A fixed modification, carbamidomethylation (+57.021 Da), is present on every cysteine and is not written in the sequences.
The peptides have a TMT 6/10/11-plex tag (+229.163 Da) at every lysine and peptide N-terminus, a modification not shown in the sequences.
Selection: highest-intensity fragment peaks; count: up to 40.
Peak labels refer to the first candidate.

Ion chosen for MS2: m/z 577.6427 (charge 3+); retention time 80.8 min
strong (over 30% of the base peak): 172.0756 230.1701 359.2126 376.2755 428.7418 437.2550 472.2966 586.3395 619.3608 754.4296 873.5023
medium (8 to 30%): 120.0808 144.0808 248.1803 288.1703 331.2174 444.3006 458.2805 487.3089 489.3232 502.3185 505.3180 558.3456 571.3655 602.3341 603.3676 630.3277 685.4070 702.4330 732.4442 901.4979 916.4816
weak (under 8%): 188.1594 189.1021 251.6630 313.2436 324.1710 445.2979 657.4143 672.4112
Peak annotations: 376.2755 y1 +K; 505.3180 y2 +E; 619.3608 y3 +N; 732.4442 y4 +I; 359.2126 b1 +E; 472.2966 b2 +L; 586.3395 b3 +N; 685.4070 b4 +V; 487.3089 y2-H2O; 602.3341 y3-NH3; 754.4296 b5-H3PO4; 901.4979 b6-H3PO4; 331.2174 a1; 444.3006 a2; 558.3456 a3; 657.4143 a4; 120.0808 imm(F); 230.1701 whole tag
Peptide: ELNVS[Phospho]FINEK
Chance of being right: 99%
Lower-ranked matches: none
Modified residues: phosphorylation on S5 | Molecular formula: C69[13C]8H126N15[15N]2O25P | Precursor mass error: +0.3 ppm | Neutral mass: 1729.906 Da | Residues the ladder does not order: S5-F6

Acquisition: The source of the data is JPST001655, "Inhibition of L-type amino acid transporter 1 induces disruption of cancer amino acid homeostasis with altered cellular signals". The sample was sourced from Homo sapiens. Experimental condition: material: biliary tract cancer cells; strain: KKU-213; time: 30 min; extract: Fe(III)-IMAC phosphopeptide enrichment. Digest: trypsin. Mass spectrometer used: Q Exactive.